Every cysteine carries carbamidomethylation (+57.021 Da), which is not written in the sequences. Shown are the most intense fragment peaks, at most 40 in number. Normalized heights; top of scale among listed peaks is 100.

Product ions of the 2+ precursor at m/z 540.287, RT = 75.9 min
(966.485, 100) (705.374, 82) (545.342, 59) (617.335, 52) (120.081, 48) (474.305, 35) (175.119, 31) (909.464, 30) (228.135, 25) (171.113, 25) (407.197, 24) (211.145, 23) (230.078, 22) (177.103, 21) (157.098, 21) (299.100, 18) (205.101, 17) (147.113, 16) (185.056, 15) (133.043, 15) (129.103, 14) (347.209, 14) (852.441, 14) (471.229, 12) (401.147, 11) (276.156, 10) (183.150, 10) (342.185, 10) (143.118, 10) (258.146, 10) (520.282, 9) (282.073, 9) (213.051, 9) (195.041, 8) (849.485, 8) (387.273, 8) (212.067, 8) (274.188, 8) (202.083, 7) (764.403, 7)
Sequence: IGGFCASLVR, secure, 99%
PTMs: only the fixed ones
Formula: C47H78N14O13S
Theoretical neutral mass: 1078.5593 Da
Cleavages seen: 9 of 9
Neutral mass: 1078.559 Da
Order not shown by the fragments: none
What each peak is: immonium F (120.081) | immonium C(cam) (133.043) | a2 (143.118) | b2 (171.113) | y1 (175.119) | b3 (228.135) | y2 (274.188) | y3 (387.273) | y4 (474.305) | y5 (545.342) | y6 (705.374) | y7 (852.441) | y8 (909.464) | y9 (966.485)
Likely co-fragmented peptide: DNSFPLMEK, 2+, precursor 540.76. Ions: y1 (147.113) | b2 (230.078) | y2 (276.156) | y3 (407.197) | y4 (520.282) | y5 (617.335) | y6 (764.403)

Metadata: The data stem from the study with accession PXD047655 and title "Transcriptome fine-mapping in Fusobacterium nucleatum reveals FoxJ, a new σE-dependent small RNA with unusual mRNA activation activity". Sample source (organism): Fusobacterium nucleatum subsp. nucleatum ATCC 23726. Sample conditions: strain: ATCC 23726; material: cells; genome: NZ_CP028109.1. The protease here was trypsin. Fragmentation by HCD; spectra measured on Orbitrap Fusion.